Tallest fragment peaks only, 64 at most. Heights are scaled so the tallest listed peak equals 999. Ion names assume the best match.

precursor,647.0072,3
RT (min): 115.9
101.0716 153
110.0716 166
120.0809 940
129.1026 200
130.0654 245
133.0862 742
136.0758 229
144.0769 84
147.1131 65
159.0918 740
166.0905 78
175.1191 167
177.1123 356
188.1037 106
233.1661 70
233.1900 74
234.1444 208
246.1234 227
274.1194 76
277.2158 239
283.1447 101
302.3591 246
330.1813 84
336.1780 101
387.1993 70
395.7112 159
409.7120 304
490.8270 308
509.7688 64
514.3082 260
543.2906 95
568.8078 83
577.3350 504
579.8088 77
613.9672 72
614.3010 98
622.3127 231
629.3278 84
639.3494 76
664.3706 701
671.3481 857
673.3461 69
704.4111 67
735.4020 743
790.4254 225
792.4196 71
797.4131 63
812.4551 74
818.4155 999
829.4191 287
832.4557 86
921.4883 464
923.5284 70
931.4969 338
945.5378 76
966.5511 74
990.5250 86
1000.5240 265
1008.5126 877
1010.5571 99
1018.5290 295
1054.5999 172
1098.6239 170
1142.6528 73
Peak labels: 147.1131 [y1 +K], 234.1444 [y2 +S], 577.3350 [y5 +PFV], 664.3706 [y6 +S], 735.4020 [y7 +A], 921.4883 [y8 +W], 1008.5126 [y9 +S], 543.2906 [b5], 671.3481 [b6 +Q], 336.1780 [b6++], 818.4155 [b7 +F], 409.7120 [b7++], 931.4969 [b8 +L], 1018.5290 [b9 +S], 509.7688 [b9++], 129.1026 [y1-H2O], 1000.5240 [b9-H2O], 629.3278 [b11-H2O++], 790.4254 [a7], 246.1234 [internal-SW-CO], 274.1194 [internal-SW], 101.0716 [Imm-Q], 120.0809 [Imm-F], 159.0918 [Imm-W]
First choice: ERSVAQFLSWASPFVSK - very strong
Modified residues: none
Calculated monoisotopic mass: 1937.9999 Da
Explained intensity: 62%
Source protein: Serine/threonine-protein kinase MRCK gamma (CDC42BPG, Q6DT37)
Species: Homo sapiens
Observed mass: 1938.000 Da
Order not shown by the fragments: E1-A5, P13-V15

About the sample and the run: Organism(s): Homo sapiens. The study examines how HER2-positive BT-474 breast cancer cells respond to the kinase inhibitor lapatinib and how kinome reprogramming and signalling rewiring arise in an established lapatinib-resistant cell line model. Proteome, kinome and phosphoproteome were profiled by mass spectrometry in three biological replicates. The sample: material: cultured breast cancer cells. Protein cleavage by trypsin. Fragmentation was done with HCD.